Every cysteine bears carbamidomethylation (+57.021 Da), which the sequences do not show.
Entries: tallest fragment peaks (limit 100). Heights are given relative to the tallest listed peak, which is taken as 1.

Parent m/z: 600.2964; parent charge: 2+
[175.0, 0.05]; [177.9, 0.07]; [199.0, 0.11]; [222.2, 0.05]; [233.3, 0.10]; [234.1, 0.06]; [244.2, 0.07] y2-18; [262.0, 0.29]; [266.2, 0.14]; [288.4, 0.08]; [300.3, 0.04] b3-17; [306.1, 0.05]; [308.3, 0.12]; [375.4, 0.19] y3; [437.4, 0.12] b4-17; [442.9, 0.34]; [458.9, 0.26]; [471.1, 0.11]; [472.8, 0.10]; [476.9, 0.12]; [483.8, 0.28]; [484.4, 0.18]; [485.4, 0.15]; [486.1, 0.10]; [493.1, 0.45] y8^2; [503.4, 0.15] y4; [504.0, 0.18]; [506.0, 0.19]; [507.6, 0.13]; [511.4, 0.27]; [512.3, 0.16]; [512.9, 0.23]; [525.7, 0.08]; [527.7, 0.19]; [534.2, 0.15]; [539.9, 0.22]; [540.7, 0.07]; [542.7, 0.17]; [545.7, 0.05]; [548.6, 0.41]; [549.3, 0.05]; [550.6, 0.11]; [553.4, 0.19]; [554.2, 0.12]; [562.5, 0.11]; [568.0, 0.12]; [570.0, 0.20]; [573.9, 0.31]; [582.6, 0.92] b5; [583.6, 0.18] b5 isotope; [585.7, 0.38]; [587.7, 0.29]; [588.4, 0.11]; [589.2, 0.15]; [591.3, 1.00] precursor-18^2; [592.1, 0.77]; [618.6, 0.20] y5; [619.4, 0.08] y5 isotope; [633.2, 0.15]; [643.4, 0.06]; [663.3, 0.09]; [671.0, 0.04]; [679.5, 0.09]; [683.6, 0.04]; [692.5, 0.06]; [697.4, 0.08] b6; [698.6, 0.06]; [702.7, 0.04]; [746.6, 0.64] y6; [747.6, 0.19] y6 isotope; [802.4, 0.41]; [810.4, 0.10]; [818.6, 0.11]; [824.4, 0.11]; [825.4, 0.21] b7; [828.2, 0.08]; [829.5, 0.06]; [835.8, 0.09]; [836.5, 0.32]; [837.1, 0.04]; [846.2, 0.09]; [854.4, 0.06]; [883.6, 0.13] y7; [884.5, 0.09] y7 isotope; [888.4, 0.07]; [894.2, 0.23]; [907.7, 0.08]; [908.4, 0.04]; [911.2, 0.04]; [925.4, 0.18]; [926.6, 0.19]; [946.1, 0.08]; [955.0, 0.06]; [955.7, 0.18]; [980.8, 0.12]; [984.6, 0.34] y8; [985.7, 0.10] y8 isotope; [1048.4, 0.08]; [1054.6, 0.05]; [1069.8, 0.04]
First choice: SQTHQDQLSR (high, 99%)
Modified residues: none
Chemical formula: C47H78N18O19
Theoretical neutral mass: 1198.5691 Da
Precursor error: +7.7 ppm
Share of listed intensity explained: 31%
Bond coverage: 6 of 9

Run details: Bacteroid proteomes of near isogenic Rhizobium leguminosarum strains were compared between pea nodules (bv. viciae A34) and common bean nodules (bv. phaseoli 4292). Absolute protein abundance was measured with a Hi3 spike-in standard, using three biological replicates each run three times. Experimental condition: material: root nodule bacteroids. Digestion protease: trypsin. Fragmentation was carried out by CID, with LTQ Orbitrap as the instrument. MS2 resolution: low (0.5 m/z tolerance).